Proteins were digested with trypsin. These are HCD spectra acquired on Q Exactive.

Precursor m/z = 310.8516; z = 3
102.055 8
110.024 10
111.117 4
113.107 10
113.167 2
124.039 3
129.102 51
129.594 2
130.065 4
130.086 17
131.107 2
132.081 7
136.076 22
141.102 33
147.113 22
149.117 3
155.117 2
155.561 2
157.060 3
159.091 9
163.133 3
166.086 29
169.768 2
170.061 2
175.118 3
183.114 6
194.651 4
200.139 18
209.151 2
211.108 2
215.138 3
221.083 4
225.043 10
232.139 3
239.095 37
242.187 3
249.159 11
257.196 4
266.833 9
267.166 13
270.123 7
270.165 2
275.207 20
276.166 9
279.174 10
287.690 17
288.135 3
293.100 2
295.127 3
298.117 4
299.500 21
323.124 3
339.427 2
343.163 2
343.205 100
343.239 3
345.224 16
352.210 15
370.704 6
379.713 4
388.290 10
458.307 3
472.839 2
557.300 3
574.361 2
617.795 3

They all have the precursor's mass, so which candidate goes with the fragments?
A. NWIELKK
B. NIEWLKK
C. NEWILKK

B. Match counts for b and y ions: 4 for A, 7 for B and 4 for C.

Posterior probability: 95%
Fragment matches: 102.06: imm. E | 129.10: y1-H2O | 129.59: y2-NH3++ | 130.09: y1-NH3 | 147.11: y1 | 159.09: imm. W | 194.65: y3++ | 200.14: a2 | 211.11: b2-NH3 | 257.20: y2-H2O | 275.21: y2 | 279.17: y4-NH3++ | 287.69: y4++ | 343.21: y5-H2O++ | 352.21: y5++ | 388.29: y3 | 574.36: y4